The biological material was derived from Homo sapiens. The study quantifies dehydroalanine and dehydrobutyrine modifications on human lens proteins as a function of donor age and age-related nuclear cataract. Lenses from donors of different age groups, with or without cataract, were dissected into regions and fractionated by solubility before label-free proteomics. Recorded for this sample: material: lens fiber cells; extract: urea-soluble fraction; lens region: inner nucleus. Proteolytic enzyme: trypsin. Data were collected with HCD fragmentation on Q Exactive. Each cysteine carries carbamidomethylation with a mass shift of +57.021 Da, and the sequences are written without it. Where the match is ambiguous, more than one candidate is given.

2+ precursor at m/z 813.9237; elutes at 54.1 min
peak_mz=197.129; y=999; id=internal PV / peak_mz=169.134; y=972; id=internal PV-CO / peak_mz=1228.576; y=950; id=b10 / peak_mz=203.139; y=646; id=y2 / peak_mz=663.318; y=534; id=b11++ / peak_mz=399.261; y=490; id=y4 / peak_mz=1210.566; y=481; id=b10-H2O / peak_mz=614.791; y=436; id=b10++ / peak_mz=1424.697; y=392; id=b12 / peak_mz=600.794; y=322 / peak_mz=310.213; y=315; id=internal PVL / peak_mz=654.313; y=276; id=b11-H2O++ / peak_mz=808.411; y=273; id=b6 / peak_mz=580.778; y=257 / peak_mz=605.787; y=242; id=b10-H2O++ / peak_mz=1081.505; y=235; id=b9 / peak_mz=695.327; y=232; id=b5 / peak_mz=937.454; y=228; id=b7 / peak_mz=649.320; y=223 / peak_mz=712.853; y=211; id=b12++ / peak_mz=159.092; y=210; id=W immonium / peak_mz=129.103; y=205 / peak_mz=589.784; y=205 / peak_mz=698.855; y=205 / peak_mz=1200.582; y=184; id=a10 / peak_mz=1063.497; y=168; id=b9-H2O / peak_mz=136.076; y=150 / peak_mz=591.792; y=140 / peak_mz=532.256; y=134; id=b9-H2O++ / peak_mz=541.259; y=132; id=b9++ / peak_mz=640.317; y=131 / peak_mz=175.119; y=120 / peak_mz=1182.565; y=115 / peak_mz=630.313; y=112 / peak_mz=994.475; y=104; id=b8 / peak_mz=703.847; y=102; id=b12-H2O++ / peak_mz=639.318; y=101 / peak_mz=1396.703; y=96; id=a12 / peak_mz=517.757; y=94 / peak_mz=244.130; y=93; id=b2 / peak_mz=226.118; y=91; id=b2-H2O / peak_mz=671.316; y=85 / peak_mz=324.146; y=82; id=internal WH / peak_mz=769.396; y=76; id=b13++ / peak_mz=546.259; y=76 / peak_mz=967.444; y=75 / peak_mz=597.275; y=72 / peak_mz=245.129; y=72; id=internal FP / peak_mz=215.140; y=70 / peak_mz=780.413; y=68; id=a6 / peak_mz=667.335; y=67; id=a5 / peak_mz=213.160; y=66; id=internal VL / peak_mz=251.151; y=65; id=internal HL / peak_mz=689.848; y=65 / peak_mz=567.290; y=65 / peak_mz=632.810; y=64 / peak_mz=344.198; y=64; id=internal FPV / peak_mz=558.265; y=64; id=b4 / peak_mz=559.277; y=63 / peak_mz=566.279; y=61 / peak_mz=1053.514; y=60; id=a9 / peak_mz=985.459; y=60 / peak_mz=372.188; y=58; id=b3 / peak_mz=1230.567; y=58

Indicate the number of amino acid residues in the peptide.
14 residues long.

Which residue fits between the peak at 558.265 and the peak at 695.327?
Here the gap is 137.062, a match for histidine (H) with its residue mass of 137.059.

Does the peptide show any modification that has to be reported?
No reportable modification.

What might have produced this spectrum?
DKQWHLEGSFPVLA
Estimated confidence: confident
Lower-ranked matches: none close

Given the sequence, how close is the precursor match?
That is an error of +7.8 ppm, since the calculated m/z is 813.9174.

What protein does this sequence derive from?
Beta-crystallin B1 (CRYBB1, P53674), residues 234 to 247.

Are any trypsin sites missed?
1, namely after K2.

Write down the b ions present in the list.
b2, b3, b4, b5, b6, b7, b8, b9, b10, b11, b12 and b13.